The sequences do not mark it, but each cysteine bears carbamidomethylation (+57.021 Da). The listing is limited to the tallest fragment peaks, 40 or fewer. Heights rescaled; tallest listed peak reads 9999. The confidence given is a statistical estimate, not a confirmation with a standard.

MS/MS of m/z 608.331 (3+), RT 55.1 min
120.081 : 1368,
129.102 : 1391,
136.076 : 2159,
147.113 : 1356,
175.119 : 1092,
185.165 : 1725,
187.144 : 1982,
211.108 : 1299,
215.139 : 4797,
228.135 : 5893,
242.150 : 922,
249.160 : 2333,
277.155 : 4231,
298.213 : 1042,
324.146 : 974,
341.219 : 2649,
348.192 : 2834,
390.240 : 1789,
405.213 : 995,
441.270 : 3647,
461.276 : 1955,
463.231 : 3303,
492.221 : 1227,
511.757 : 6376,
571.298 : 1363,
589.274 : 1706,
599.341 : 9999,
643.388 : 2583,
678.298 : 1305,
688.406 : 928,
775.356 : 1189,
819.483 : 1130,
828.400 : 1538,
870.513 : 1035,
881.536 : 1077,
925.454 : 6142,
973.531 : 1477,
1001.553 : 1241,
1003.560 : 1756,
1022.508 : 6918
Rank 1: VQLYLALPPGAEHWTK
Est. probability: 99%
Modifications: none; Chemical formula: C87H131N21O22; Theoretical neutral mass: 1821.9778 Da; Intensity explained: 63%; Bond coverage: 8 of 15; Protein match: Actin nucleation-promoting factor WAS (WAS, P42768); Protein's organism: Homo sapiens; Measured neutral mass: 1821.971 Da
Peaks accounted for:
129.102  y1-H2O
136.076  immonium Y
147.113  y1
211.108  b2-NH3
228.135  b2
242.150  internal QL
249.160  internal LY-CO
277.155  internal LY
298.213  internal LAL
324.146  internal HW
341.219  b3
348.192  internal YLA
390.240  internal LYL
405.213  internal QLY
461.276  internal LYLA
463.231  y8++
492.221  internal PGAEH
511.757  y9++
571.298  y4
589.274  internal PPGAEH
678.298  internal PGAEHW
688.406  b6
828.400  y7
925.454  y8
1022.508  y9

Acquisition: Species: Homo sapiens. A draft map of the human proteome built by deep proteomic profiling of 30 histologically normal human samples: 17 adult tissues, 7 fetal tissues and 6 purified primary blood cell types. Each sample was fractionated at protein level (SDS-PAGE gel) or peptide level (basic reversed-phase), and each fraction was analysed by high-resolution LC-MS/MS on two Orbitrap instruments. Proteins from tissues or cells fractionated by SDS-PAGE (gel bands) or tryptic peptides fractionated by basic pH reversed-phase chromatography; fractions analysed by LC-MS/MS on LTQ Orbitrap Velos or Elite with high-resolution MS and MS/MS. MS/MS fragmentation: HCD.